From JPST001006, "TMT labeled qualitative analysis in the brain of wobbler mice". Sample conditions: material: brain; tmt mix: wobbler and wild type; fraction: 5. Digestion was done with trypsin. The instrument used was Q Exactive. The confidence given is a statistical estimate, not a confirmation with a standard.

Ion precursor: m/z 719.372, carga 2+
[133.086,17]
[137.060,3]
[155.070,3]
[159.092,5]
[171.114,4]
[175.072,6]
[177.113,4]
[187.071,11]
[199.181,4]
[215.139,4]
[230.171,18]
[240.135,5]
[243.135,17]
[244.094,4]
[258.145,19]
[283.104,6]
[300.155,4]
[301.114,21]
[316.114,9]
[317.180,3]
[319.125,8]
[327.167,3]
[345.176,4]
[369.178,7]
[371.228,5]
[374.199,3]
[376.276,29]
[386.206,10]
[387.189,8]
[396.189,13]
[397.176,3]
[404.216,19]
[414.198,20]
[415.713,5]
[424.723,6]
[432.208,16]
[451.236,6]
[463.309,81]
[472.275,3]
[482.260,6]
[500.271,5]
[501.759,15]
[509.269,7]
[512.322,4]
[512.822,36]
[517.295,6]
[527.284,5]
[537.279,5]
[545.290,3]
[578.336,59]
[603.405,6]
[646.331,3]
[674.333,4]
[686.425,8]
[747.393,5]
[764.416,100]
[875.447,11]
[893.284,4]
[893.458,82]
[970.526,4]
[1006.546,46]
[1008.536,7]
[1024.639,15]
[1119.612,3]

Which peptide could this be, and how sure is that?
SSSGLLEWDSK(tmt) (prob. 0.99)

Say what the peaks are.
159.092 [imm. W]; 171.114 [int GL]; 175.072 [b2]; 215.139 [int LE-CO]; 230.171 [intact tag]; 240.135 [int SGL-H2O]; 243.135 [int LE]; 244.094 [b3-H2O]; 258.145 [int SGL]; 301.114 [b4-H2O]; 319.125 [b4]; 345.176 [int SSGL]; 371.228 [int SGLL]; 376.276 [y1]; 404.216 [a5]; 414.198 [b5-H2O]; 432.208 [b5]; 463.309 [y2]; 517.295 [a6]; 527.284 [b6-H2O]; 545.290 [b6]; 578.336 [y3]; 674.333 [b7]; 747.393 [y4-NH3]; 764.416 [y4]; 875.447 [y5-H2O]; 893.458 [y5]; 1006.546 [y6]

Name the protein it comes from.
Heterogeneous nuclear ribonucleoprotein L (Hnrnpl, Q8R081), residues 539 to 549.

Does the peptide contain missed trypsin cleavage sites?
Count: 0.